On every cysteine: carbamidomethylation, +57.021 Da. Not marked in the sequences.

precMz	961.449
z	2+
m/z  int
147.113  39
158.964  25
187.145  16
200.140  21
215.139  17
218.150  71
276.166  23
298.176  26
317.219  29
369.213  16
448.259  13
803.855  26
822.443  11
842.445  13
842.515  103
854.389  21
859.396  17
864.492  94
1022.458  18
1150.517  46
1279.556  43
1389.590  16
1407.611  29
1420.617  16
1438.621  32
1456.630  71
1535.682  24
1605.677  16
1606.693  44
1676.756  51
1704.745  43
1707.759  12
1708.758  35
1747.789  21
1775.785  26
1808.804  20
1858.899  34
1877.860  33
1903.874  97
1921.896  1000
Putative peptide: no reliable match

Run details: The specimen is from Candidatus Nitrosocaldus cavascurensis. Protease: trypsin. MS/MS acquired on Q Exactive HF. Multiply charged fragments may be listed at their singly charged m/z, since the data were charge-deconvoluted.